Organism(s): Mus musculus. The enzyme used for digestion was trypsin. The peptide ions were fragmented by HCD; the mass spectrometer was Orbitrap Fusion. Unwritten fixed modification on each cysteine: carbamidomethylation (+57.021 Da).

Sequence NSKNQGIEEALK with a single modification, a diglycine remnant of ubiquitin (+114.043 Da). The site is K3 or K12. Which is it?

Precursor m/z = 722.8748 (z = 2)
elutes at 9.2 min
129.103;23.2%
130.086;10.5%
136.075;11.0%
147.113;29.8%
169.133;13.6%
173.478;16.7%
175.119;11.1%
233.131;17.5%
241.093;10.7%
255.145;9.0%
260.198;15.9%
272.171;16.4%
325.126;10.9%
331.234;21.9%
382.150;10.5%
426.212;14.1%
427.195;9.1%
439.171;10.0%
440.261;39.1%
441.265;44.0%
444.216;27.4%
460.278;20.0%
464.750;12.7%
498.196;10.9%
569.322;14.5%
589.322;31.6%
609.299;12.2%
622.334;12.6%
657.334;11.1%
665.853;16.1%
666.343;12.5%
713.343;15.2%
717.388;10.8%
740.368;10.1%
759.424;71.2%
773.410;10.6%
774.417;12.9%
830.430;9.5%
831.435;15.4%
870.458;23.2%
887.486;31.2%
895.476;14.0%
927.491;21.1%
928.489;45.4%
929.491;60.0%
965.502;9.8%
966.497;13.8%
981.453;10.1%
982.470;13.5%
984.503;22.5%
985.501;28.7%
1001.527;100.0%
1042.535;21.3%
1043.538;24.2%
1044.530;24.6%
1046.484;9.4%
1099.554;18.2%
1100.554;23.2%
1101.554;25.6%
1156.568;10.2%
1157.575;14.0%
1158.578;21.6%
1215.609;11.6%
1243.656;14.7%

K3 fits y5 at 589.322, y7 at 759.424 and y8 at 887.486; the alternative, K12, fails to. Localized to K3: NSK(gg)NQGIEEALK.

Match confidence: very strong, 99%
Interpreted peaks: 147.113 y1 | 260.198 y2 | 331.234 y3 | 460.278 y4 | 589.322 y5 | 759.424 y7 | 887.486 y8 | 1001.527 y9 | 1243.656 y10 | 622.334 y10++ | 665.853 y11++ | 444.216 b3 | 129.103 y1-H2O | 130.086 y1-NH3 | 870.458 y8-NH3 | 984.503 y9-NH3 | 657.334 y11-NH3++ | 426.212 b3-H2O | 427.195 b3-NH3